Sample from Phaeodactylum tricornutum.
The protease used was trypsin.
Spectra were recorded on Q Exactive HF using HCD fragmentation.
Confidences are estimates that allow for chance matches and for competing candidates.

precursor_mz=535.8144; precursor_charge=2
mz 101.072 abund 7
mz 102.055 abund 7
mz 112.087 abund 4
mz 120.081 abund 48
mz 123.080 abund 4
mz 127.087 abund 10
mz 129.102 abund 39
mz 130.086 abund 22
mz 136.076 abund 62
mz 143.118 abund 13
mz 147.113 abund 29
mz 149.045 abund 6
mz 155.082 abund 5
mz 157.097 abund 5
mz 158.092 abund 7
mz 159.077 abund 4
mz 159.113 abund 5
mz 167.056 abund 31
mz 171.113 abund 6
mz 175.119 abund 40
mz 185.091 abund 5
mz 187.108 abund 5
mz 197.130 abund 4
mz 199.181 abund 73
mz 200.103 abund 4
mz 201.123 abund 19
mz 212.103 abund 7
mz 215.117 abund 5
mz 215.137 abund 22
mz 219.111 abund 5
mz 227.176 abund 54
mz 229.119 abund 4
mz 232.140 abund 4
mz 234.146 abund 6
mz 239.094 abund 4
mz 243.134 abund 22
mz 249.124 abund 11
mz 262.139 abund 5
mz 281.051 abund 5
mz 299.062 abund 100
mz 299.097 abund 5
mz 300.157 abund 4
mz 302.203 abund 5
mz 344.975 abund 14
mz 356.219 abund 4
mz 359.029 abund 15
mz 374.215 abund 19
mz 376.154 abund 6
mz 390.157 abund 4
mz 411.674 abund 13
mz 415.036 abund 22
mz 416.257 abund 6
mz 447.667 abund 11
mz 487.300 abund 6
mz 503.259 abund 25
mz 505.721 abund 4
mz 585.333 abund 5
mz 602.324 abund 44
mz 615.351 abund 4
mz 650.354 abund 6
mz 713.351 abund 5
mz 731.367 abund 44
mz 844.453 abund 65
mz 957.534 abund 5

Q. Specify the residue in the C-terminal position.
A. R, arginine.

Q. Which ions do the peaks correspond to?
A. 175.12 y1 +R, 232.14 y2 +G, 374.22 y4 +AA, 503.26 y5 +E, 602.32 y6 +V, 731.37 y7 +E, 844.45 y8 +L, 957.53 y9 +L, 227.18 b2 +LL, 158.09 y1-NH3, 215.12 y2-NH3, 713.35 y7-H2O, 199.18 a2, 200.10 int(AAG), 300.16 int(VEA), 356.22 int(LLE), 102.06 immonium E, 112.09 immonium R-NH3

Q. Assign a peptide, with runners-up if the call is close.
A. LLLEVEAAGR, 0.99

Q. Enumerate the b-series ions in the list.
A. b2.